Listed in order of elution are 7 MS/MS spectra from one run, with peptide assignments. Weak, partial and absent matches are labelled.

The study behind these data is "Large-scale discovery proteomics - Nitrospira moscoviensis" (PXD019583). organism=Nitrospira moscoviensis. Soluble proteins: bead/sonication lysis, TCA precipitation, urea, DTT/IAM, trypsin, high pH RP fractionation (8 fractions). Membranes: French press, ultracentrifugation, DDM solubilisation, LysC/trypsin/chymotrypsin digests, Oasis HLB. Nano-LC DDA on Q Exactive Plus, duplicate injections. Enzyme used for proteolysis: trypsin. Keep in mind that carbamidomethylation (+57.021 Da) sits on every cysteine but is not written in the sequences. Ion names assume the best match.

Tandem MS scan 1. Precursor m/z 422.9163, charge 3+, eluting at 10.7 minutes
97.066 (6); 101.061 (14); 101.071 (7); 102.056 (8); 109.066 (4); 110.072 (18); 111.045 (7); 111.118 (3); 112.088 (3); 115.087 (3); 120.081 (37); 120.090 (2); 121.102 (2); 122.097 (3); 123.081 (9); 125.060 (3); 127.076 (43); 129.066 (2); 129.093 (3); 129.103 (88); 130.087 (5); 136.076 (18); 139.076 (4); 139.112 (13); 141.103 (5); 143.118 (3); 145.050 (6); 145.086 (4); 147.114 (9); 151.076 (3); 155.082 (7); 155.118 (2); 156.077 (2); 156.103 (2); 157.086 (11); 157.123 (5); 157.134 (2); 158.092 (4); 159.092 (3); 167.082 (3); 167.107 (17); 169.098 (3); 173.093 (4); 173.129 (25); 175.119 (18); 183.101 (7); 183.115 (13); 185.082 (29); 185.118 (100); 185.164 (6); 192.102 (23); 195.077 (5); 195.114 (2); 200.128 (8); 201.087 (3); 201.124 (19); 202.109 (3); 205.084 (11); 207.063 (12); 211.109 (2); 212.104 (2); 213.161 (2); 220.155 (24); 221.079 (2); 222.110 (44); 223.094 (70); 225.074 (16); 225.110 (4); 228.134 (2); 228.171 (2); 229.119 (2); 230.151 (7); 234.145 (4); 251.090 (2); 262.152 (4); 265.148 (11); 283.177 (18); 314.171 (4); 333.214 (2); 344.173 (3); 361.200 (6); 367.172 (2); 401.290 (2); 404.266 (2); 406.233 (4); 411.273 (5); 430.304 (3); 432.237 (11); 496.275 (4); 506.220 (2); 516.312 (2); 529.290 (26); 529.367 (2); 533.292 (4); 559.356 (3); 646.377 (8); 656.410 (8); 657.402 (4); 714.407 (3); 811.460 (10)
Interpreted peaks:
y1 175.119
y2 361.200
y3 432.237
y4 529.290
y4²⁺ 265.148
y6 714.407
y7 811.460
y7²⁺ 406.233
b2 229.119
y1-NH3 158.092
y2-NH3 344.173
b2-H2O 211.109
a1 102.056
a2 201.124
R-NH3 immonium 112.088
W immonium 159.092
Top hit: EVVKPGKPAWR - fairly confident, 90%
Calculated monoisotopic mass: 1265.7244 Da; Bond coverage: 7 of 10; Residues whose order the peaks leave open: E1-V2, V3-K4, G6-K7

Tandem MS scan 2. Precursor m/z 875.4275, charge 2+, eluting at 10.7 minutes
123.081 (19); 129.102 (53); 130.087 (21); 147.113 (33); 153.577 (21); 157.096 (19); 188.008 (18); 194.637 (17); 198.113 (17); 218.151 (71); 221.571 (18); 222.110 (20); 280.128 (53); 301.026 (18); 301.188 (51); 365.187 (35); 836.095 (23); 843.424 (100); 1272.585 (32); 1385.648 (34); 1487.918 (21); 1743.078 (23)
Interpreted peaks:
y1 147.113
y2 218.151
y3 365.187
b14 1272.585
y1-H2O 129.102
y1-NH3 130.087
y3-CH4SO 301.188
a2 157.096
prec-CH4SO²⁺ 843.424
Top hit: SPSEERVGAGSGGTLM[+15.9949]AK - tentative, 60%; alternatively another sequence or form - tentative, 40%

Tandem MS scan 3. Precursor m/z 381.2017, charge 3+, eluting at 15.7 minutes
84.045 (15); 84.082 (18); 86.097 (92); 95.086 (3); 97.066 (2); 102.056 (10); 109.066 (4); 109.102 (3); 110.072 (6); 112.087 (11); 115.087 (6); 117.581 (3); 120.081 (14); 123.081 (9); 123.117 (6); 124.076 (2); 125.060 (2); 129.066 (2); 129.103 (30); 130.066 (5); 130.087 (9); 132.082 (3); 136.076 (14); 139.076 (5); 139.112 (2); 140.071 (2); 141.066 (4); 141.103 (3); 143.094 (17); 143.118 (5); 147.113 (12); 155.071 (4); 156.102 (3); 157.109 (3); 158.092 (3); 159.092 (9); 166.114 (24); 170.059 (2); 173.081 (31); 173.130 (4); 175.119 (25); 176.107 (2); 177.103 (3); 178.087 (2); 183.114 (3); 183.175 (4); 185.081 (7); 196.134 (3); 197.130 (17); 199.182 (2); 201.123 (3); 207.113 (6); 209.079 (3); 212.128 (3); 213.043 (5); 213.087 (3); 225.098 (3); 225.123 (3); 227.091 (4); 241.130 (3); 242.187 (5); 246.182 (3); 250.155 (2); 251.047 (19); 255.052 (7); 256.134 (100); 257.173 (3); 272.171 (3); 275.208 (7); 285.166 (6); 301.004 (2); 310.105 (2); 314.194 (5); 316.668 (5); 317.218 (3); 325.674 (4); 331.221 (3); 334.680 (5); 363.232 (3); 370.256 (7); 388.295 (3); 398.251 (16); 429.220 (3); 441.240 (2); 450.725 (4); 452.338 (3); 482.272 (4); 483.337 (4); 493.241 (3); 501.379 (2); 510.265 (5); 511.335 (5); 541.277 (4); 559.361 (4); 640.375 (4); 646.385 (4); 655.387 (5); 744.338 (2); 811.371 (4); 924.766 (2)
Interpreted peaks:
y1 175.119
y2 331.221
y2²⁺ 166.114
y4²⁺ 316.668
b2 225.123
b4 510.265
b6 811.371
y1-H2O 157.109
y1-NH3 158.092
y2-NH3 314.194
y3-NH3 429.220
y5-NH3 744.338
y6-NH3²⁺ 450.725
b2-H2O 207.113
b4-NH3 493.241
a1 84.045
a2 197.130
a4 482.272
L/I immonium 86.097
E immonium 102.056
R-NH3 immonium 112.087
W immonium 159.092
Top hit: [-17.0265]-QLREWDRR - fairly confident, 90%
Calculated monoisotopic mass: 1140.5788 Da; Bond coverage: 4 of 7; Residues whose order the peaks leave open: Q1-L2, R3-E4, W5-D6

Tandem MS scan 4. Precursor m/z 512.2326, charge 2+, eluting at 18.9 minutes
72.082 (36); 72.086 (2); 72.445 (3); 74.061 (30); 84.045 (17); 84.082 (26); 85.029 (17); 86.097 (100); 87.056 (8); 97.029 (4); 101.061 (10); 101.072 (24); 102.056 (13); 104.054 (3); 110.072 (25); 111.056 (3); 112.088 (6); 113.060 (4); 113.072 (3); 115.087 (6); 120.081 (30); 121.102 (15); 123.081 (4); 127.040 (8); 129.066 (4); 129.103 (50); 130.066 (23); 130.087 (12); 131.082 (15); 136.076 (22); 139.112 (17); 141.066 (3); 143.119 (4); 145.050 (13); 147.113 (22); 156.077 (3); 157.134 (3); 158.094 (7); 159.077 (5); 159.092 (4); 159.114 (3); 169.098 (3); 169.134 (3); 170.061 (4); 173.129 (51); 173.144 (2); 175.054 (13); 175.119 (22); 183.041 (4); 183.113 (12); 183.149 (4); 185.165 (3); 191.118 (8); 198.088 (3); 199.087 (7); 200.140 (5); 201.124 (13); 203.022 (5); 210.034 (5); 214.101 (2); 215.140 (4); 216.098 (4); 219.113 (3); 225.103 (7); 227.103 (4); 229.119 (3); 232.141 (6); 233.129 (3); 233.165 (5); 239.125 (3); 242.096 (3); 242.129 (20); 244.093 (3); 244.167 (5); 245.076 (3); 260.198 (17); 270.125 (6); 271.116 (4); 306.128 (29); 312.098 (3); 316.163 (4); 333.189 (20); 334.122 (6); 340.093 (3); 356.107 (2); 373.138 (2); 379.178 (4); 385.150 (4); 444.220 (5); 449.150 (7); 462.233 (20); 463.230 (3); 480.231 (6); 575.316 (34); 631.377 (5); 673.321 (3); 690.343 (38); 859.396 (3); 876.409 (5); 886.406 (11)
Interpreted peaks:
y1 175.119
y2 232.141
y3 333.189
y4 462.233
y5 575.316
y6 690.343
b2 334.122
b3 449.150
y1-NH3 158.094
y3-NH3 316.163
y4-H2O 444.220
y6-NH3 673.321
y7-NH3 859.396
b2-CH4SO 270.125
b3-CH4SO 385.150
a2 306.128
prec-CH4SO²⁺ 480.231
T immonium 74.061
E-H2O immonium 84.045
L/I immonium 86.097
E immonium 102.056
M immonium 104.054
R-NH3 immonium 112.088
W immonium 159.092
Top hit: M[+15.9949]WDIETGR - confident, 99%
Calculated monoisotopic mass: 1022.4491 Da; Bond coverage: 6 of 7; Residues whose order the peaks leave open: M1-W2

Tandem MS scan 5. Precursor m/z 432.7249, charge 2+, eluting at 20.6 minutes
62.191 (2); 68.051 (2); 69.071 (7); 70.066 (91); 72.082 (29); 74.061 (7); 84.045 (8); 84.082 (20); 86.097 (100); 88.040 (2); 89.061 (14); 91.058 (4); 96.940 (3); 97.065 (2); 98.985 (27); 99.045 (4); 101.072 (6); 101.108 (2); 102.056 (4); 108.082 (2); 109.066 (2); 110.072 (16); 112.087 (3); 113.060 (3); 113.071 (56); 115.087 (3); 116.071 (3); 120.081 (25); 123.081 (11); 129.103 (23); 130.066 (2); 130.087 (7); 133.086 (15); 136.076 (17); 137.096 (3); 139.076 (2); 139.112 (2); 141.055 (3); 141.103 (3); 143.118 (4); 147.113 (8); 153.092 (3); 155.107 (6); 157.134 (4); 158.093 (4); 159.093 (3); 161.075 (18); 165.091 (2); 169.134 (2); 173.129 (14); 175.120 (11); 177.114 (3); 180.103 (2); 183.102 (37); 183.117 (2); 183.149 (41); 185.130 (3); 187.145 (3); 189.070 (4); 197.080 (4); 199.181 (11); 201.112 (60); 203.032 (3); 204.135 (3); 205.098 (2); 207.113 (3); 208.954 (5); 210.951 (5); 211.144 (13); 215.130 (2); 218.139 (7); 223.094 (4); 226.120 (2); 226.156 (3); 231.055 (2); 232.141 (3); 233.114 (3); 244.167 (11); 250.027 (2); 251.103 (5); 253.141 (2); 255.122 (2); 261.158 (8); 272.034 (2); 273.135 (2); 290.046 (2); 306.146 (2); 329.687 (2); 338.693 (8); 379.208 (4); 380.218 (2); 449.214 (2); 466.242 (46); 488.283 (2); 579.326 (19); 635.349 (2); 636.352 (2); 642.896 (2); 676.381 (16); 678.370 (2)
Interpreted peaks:
y1 175.120
y2 232.141
y3 379.208
y4 466.242
y5 579.326
y6 676.381
y6²⁺ 338.693
b2 189.070
y1-NH3 158.093
y4-NH3 449.214
y6-H2O²⁺ 329.687
a2 161.075
P immonium 70.066
L/I immonium 86.097
R-NH3 immonium 112.087
F immonium 120.081
Top hit: GMPLSFGR - confident, 99%
Calculated monoisotopic mass: 863.4324 Da; Bond coverage: 6 of 7; Residues whose order the peaks leave open: G1-M2

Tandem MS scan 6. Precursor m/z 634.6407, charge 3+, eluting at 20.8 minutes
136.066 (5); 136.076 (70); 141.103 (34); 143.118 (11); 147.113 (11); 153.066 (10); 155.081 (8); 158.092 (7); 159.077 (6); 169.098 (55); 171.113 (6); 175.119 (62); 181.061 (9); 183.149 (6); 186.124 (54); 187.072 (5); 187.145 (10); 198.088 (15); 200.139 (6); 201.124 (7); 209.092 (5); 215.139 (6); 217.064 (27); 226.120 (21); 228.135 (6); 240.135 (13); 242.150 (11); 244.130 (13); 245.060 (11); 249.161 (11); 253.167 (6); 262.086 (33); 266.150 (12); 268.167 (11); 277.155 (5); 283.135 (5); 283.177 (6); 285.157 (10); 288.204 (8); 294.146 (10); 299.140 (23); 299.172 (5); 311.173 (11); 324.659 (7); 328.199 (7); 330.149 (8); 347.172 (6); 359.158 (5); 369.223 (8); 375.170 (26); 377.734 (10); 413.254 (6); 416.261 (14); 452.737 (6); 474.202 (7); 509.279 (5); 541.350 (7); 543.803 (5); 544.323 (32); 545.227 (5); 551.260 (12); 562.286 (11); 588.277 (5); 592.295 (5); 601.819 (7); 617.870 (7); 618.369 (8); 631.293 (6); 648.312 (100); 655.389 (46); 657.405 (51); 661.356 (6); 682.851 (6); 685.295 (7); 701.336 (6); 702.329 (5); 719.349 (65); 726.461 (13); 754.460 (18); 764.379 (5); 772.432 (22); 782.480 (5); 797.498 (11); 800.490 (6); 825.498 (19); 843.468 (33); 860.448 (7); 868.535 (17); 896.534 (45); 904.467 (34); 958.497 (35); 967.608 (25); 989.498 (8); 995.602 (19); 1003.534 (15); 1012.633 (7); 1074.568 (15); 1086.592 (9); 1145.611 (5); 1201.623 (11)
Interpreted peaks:
y1 175.119
y2 288.204
y3 416.261
y4 544.323
y5 657.405
y6 772.432
y7 843.468
y8 958.497
y9 1086.592
y9²⁺ 543.803
y10 1201.623
y11²⁺ 682.851
y12²⁺ 764.379
b2 262.086
b3 375.170
y1-NH3 158.092
b2-CH4SO 198.088
b2-NH3 245.060
b3-CH4SO 311.173
a3 347.172
internal DKD 359.158
Y immonium 136.076
Top hit: M[+15.9949]NIYYDKDADIQQIR - confident, 99%
Calculated monoisotopic mass: 1900.8989 Da; Bond coverage: 13 of 14; Residues whose order the peaks leave open: M1-N2
Probable second peptide in the scan: KVSAVTLTIEAQVGKDDK/3 at m/z 634.69, with y1 147.113, y5 562.286, y6 661.356, b8 800.490, y8 860.448, y9 989.498

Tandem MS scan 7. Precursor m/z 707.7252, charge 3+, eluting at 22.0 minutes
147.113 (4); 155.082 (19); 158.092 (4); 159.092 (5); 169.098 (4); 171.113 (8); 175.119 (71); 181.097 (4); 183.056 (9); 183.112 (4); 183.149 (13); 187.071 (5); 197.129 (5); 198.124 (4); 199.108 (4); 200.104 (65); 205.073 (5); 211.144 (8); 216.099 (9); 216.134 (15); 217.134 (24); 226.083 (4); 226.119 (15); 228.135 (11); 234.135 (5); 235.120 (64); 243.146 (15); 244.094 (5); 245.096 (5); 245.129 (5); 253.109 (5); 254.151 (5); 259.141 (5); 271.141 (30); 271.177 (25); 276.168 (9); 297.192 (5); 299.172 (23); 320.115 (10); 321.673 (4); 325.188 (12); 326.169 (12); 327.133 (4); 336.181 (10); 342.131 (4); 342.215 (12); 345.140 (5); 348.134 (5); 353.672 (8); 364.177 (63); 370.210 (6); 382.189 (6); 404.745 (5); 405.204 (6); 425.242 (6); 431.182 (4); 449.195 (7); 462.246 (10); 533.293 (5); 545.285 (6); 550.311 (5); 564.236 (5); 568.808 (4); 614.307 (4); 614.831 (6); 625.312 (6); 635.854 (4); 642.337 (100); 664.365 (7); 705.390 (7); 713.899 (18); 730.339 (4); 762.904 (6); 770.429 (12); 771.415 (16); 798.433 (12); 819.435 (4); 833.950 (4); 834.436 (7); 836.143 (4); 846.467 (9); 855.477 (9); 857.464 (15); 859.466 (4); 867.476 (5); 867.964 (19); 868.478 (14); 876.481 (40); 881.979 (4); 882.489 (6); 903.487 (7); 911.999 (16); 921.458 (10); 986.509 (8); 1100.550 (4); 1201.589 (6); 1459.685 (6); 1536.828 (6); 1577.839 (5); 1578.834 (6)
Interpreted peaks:
y1 175.119
y9²⁺ 550.311
y10²⁺ 614.831
y11²⁺ 664.365
y12²⁺ 713.899
y13²⁺ 771.415
y15²⁺ 876.481
y16²⁺ 911.999
b3 200.104
b4 299.172
b5 370.210
y1-NH3 158.092
y12-NH3²⁺ 705.390
y13-NH3²⁺ 762.904
y14-NH3²⁺ 819.435
y15-H2O²⁺ 867.476
y15-NH3²⁺ 867.964
y16-NH3²⁺ 903.487
a4 271.177
a5 342.215
internal GAV 228.135
internal PLD 326.169
internal PLDV 425.242
Top hit: AGAVAPLDVVEAGQEVQRRR - fairly confident, 90%
Calculated monoisotopic mass: 2120.1450 Da; Bond coverage: 9 of 19; Residues whose order the peaks leave open: A1-A3, P6-L7, A12-R19